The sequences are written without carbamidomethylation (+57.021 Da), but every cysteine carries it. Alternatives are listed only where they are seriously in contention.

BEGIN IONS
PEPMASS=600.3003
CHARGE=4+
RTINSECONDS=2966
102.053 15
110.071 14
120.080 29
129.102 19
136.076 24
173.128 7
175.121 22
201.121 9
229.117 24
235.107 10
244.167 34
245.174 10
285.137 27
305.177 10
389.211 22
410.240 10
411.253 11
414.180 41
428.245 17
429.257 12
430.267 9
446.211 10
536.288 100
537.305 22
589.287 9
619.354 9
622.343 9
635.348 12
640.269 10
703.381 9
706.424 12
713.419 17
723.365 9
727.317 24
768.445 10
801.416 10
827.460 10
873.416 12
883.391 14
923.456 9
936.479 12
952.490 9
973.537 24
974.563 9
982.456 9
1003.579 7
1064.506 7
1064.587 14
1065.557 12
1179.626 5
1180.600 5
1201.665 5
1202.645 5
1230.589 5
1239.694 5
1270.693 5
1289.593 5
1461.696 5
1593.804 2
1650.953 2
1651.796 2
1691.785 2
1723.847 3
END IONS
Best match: FHEPESVGVSQHLTNTVFVDR
Estimated probability: 0.99
Mods: none
Elemental formula: C106H160N30O34
Error: +0.3 ppm
Bonds covered: 12 of 20
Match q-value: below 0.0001
Observed mass: 2397.172 Da
Order not fixed by the main ion series: F1-H2, P4-E5, V7-G8, S10-Q11, L13-T16, V19-D20
Labelled peaks: 536.29 -> y4, 414.18 -> b3, 120.08 -> Imm-F, 285.14 -> b2, 727.32 -> b6, 175.12 -> y1, 389.21 -> y3, 110.07 -> Imm-H, 1064.59 -> y9, 883.39 -> b8, 873.42 -> b16-H2O++, 635.35 -> y5, 827.46 -> y15-H2O++, 640.27 -> b5, 923.46 -> b17-NH3++, 982.46 -> b9, 1201.67 -> y10

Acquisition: The sample was taken from Cyprinus carpio. Recorded for this sample: material: skin mucus; treatment: Ichthyophthirius multifiliis exposure by cohabitation; time: 9 days post-exposure; group: exposed 9 days. Peptides were generated by digestion with trypsin. The instrument used was TripleTOF 5600.